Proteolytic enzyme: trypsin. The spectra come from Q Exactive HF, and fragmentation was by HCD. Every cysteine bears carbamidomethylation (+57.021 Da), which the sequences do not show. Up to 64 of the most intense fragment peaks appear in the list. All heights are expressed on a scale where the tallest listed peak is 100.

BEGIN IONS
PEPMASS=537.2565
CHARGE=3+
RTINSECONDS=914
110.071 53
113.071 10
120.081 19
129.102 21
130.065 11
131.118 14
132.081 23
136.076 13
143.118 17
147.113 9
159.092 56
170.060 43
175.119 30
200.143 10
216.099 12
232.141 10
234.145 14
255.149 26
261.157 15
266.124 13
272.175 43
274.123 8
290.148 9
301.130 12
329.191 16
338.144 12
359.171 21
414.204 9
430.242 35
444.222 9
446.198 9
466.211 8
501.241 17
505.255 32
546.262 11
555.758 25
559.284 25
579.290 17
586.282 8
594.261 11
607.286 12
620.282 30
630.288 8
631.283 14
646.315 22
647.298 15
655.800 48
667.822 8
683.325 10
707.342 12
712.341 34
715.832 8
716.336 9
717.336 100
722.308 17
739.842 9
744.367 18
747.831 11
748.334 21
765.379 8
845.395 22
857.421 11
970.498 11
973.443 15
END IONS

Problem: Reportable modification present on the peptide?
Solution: No, there is none to report.

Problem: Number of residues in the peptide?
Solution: Its length is 13 residues.

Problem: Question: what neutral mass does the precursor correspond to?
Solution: Multiplying (m/z − 1.00728) by 3 gives a neutral mass of 1608.748 Da.

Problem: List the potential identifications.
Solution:
- WLAEHQQPDGCIR (prob. 99%)

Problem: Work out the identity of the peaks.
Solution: 717.34: y6; 159.09: Imm-W; 110.07: Imm-H; 655.80: y11++; 272.18: a2; 712.34: y12++; 505.26: y4; 175.12: y1; 620.28: y5; 555.76: y9++; 845.40: y7; 359.17: y6++; 748.33: b6-NH3; 973.44: y8; 266.12: internal HQ; 338.14: internal AEH; 274.12: internal CI

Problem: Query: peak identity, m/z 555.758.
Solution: m/z 555.758 represents y9++, namely the last 9 residues (HQQPDGCIR), charge 2+.